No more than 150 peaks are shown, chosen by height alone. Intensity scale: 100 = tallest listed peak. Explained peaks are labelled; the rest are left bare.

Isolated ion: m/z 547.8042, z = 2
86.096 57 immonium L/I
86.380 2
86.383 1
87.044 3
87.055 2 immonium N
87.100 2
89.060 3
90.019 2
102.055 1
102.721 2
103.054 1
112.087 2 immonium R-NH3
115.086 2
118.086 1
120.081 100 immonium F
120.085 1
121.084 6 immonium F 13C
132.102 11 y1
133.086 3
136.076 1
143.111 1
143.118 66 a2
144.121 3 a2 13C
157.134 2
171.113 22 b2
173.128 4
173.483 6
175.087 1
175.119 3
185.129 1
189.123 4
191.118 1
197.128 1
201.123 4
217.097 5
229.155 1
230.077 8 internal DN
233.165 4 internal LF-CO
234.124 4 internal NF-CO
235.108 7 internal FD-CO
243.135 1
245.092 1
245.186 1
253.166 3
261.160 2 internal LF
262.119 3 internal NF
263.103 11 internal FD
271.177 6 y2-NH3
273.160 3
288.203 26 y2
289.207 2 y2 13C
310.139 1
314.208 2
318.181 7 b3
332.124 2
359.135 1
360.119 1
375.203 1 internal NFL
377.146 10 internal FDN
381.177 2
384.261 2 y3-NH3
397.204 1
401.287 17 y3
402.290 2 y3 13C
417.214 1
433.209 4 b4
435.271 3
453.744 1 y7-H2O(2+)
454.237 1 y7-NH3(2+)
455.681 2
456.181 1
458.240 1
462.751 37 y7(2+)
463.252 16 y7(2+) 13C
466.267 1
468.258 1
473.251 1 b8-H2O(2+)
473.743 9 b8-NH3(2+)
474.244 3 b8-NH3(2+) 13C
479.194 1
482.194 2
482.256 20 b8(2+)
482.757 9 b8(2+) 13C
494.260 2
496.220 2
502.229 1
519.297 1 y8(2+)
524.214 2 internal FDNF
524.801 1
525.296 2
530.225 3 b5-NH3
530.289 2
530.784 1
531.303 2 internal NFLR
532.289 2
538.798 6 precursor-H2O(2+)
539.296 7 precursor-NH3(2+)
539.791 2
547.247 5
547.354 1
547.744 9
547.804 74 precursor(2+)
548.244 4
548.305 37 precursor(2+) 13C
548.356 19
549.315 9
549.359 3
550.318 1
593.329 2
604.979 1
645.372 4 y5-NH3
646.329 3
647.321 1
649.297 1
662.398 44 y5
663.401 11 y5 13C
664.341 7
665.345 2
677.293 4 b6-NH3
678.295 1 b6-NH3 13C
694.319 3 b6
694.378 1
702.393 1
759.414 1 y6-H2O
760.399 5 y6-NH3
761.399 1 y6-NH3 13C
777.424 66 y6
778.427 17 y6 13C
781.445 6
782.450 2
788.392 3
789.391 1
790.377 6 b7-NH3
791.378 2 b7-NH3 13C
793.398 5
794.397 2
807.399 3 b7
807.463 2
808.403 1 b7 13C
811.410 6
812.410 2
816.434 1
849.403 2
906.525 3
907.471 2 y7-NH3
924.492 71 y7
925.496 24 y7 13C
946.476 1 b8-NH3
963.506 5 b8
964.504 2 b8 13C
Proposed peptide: GLFDNFLRL (confident)
Elemental formula: C52H79N13O13; Bond coverage: 7 of 8; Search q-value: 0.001; Protein: Chromosome transmission fidelity protein 18 homolog (CHTF18, Q8WVB6); Position in protein: 651-659; Organism: Homo sapiens; Measured neutral mass: 1093.594 Da
Likely co-fragmented peptide: SLLPPDALVGL/2 at m/z 547.83, with y2 189.12, b2 201.12, b3 314.21, b7 694.38, y8 781.45, b8 807.46, b9 906.53

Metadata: Organism: Homo sapiens. Experimental condition: run type: fraction series; strain: SK-N-MC expressing HLA-A*02:01; material: cells; health: Ewing sarcoma; treatment: interferon gamma; dose: 100 IU/mL; time: 24 h; extract: HLA class I peptides (bb7.2 immunoprecipitation); fraction: 10. Enzyme: none (no digestion step). Instrument and fragmentation method: Orbitrap Fusion, HCD.